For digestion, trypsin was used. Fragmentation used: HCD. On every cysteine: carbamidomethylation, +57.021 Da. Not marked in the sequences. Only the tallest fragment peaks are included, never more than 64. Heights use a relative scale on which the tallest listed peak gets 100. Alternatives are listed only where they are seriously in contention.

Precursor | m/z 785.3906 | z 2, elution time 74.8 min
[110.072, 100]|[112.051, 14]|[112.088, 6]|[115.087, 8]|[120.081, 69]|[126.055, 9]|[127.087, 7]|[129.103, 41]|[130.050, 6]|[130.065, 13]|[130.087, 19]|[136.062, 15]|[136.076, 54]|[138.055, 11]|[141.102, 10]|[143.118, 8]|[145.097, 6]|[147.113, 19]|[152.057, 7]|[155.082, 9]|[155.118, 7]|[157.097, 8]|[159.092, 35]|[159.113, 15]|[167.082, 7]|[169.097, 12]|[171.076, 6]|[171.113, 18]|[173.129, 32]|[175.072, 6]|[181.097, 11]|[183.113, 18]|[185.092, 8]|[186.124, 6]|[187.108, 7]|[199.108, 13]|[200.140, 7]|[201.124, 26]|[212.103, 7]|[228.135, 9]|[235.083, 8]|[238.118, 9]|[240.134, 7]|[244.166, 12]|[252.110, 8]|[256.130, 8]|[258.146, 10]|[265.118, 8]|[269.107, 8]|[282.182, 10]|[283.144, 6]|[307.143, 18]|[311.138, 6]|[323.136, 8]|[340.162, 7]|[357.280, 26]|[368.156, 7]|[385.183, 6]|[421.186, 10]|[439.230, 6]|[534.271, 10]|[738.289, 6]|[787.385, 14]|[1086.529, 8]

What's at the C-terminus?
The residue is lysine (K).

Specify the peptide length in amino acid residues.
13 amino acid residues.

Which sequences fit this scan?
- VGNNVEYFLLNCK | 0.99

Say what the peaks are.
120.081 F immonium, 136.076 Y immonium, 129.103 a2, 130.087 y1-NH3, 147.113 y1, 307.143 y2, 421.186 y3, 534.271 y4, 157.097 b2, 1086.529 y8, 368.156 b4-NH3, 385.183 b4

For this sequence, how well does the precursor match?
The m/z should be 785.3901 in theory, so the error is +0.6 ppm.

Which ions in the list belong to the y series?
y1, y2, y3, y4 and y8.